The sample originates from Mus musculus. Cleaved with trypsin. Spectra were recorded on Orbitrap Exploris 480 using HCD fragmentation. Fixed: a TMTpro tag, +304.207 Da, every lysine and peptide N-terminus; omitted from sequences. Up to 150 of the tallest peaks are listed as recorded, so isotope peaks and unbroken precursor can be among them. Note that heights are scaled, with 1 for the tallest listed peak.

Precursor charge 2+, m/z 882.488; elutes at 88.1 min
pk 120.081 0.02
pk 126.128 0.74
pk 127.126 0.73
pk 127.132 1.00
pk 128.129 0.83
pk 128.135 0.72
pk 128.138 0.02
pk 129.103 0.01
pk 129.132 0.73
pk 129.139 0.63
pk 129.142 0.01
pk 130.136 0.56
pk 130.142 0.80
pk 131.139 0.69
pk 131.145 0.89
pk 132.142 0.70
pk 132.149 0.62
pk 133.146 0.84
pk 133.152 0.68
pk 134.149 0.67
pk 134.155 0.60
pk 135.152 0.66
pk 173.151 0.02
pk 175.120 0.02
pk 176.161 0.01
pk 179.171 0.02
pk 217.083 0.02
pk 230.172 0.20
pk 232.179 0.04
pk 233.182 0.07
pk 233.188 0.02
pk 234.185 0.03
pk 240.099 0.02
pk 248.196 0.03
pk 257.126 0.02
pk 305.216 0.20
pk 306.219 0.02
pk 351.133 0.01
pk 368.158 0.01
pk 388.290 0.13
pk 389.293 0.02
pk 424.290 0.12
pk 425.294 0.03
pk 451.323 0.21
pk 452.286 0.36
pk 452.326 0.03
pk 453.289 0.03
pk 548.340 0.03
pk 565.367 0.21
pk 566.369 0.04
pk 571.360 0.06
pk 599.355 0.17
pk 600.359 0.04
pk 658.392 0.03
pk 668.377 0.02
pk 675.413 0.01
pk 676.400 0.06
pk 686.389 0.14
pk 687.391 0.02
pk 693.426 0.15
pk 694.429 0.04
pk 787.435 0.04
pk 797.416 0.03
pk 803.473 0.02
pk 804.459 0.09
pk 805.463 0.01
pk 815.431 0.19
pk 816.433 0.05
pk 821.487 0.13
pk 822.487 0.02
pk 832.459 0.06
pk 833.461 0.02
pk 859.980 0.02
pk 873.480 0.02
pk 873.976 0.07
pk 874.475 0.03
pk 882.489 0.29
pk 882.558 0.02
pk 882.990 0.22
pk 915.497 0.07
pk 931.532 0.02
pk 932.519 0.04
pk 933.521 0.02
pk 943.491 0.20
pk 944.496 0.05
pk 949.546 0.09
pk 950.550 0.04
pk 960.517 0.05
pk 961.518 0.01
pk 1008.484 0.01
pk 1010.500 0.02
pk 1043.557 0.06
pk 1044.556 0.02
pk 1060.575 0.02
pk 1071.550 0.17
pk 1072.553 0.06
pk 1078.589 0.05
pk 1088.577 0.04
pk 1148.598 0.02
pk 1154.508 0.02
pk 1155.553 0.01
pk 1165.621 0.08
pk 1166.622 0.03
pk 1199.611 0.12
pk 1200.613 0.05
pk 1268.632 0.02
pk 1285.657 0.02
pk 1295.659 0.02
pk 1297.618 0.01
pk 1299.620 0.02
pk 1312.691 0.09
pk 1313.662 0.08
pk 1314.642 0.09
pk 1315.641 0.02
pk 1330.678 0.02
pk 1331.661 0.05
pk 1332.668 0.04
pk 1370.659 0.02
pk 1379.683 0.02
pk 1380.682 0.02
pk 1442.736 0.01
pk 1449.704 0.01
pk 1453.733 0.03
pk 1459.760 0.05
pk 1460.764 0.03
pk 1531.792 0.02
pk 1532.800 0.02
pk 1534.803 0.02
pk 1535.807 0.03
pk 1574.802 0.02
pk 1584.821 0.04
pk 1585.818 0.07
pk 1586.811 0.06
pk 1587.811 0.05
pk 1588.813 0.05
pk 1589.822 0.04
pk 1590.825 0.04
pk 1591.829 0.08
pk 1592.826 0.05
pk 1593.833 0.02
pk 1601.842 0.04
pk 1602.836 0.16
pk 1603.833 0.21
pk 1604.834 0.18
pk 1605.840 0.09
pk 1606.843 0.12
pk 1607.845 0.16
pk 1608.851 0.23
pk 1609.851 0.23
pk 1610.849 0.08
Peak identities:
m/z 451.323: y1
m/z 565.367: y2
m/z 693.426: y3
m/z 821.487: y4
m/z 949.546: y5
m/z 1078.589: y6
m/z 1165.621: y7
m/z 1312.691: y8
m/z 452.286: b1
m/z 599.355: b2
m/z 686.389: b3
m/z 815.431: b4
m/z 943.491: b5
m/z 1071.550: b6
m/z 1199.611: b7
m/z 1313.662: b8
m/z 548.340: y2-NH3
m/z 675.413: y3-H2O
m/z 676.400: y3-NH3
m/z 803.473: y4-H2O
m/z 804.459: y4-NH3
m/z 932.519: y5-NH3
m/z 1060.575: y6-H2O
m/z 1148.598: y7-NH3
m/z 668.377: b3-H2O
m/z 797.416: b4-H2O
m/z 424.290: a1
m/z 571.360: a2
m/z 658.392: a3
m/z 787.435: a4
m/z 915.497: a5
m/z 1043.557: a6
m/z 1285.657: a8
m/z 873.480: p-H2O^2+
m/z 873.976: p-NH3^2+
m/z 882.489: p^2+
m/z 217.083: SE internal
m/z 257.126: QQ internal
m/z 120.081: immonium F
m/z 305.216: cleaved tag
m/z 126.128: tag reporter
m/z 127.126: tag reporter
m/z 127.132: tag reporter
m/z 128.129: tag reporter
m/z 128.135: tag reporter
m/z 128.138: tag reporter
m/z 129.132: tag reporter
m/z 129.139: tag reporter
m/z 129.142: tag reporter
m/z 130.136: tag reporter
m/z 130.142: tag reporter
m/z 131.139: tag reporter
m/z 131.145: tag reporter
m/z 132.142: tag reporter
m/z 132.149: tag reporter
m/z 133.146: tag reporter
m/z 133.152: tag reporter
m/z 134.149: tag reporter
m/z 134.155: tag reporter
m/z 135.152: tag reporter
m/z 306.219: cleaved tag M+1
m/z 425.294: a1 M+1
m/z 452.326: y1 M+1
m/z 453.289: b1 M+1
m/z 566.369: y2 M+1
m/z 600.359: b2 M+1
m/z 687.391: b3 M+1
m/z 694.429: y3 M+1
m/z 805.463: y4-NH3 M+1
m/z 816.433: b4 M+1
m/z 822.487: y4 M+1
m/z 874.475: p-NH3^2+ M+1
m/z 882.990: p^2+ M+1
m/z 933.521: y5-NH3 M+1
m/z 944.496: b5 M+1
m/z 950.550: y5 M+1
m/z 1044.556: a6 M+1
m/z 1072.553: b6 M+1
m/z 1166.622: y7 M+1
m/z 1200.613: b7 M+1
Proposed peptide: FFSEQQQNK
Assignment confidence: 0.99
Modifications: only the fixed ones
Matched intensity: 83%
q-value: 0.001
Species: Mus musculus